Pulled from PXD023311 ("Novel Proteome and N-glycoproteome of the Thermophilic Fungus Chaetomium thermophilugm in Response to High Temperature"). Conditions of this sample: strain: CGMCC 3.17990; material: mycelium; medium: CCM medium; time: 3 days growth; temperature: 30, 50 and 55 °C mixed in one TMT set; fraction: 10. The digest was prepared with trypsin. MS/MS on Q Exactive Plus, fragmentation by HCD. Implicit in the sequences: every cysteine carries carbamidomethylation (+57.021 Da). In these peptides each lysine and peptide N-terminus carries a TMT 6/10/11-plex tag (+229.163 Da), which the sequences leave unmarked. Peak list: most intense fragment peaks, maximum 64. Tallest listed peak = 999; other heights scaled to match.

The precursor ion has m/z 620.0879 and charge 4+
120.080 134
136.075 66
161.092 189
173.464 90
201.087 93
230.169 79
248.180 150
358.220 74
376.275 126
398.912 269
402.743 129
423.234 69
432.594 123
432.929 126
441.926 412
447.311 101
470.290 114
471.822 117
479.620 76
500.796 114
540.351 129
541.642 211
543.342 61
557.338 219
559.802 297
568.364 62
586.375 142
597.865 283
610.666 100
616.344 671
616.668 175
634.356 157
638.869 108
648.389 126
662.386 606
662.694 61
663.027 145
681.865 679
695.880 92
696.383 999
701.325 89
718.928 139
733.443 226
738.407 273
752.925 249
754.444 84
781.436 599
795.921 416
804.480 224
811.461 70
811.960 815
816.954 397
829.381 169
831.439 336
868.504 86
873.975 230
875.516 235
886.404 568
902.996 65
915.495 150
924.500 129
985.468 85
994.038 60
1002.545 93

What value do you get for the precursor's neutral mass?
2476.322 Da, from (m/z − 1.00728) × 4.

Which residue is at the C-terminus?
Residue: alanine (A).

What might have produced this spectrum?
- KYYSIYDLGANTVGLAEAA, probability 99%

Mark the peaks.
136.075	Y immonium
161.092	y(2)
230.169	intact tag
500.796	b(4)^2
557.338	b(5)^2
638.869	b(6)^2
696.383	b(7)^2
752.925	b(8)^2
781.436	b(9)^2
816.954	b(10)^2
873.975	b(11)^2
915.495	b(12)-H2O^2
924.500	b(12)^2
994.038	b(14)-NH3^2
1002.545	b(14)^2

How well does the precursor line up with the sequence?
Calculated m/z: 620.0887; error: -1.2 ppm.